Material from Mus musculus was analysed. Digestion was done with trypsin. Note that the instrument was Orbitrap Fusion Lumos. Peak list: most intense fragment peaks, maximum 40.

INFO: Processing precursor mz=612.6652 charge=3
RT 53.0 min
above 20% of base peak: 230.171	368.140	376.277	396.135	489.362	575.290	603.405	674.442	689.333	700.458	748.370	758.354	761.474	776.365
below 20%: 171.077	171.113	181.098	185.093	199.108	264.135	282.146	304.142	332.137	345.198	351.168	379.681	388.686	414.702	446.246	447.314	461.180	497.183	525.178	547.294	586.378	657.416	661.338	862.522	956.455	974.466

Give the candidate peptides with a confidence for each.
(tmt)-DTENSPTTSANLK(tmt)
Chance of being right: 99%

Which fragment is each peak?
171.113 int PT-CO; 181.098 int PT-H2O; 185.093 int SP; 199.108 int PT; 230.171 whole tag; 345.198 b1; 376.277 y1; 446.246 b2; 489.362 y2; 547.294 a3; 575.290 b3; 586.378 y3-NH3; 603.405 y3; 657.416 y4-NH3; 661.338 a4; 674.442 y4; 689.333 b4; 748.370 a5; 758.354 b5-H2O; 761.474 y5; 776.365 b5; 862.522 y6; 956.455 b7-H2O; 974.466 b7

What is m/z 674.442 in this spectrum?
The peak at m/z 674.442 is y4: the last 4 residues (ANLK), charge 1+.

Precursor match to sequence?
m/z calculated: 612.6632. Resulting error: +3.2 ppm.

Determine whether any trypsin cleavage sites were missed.
Zero.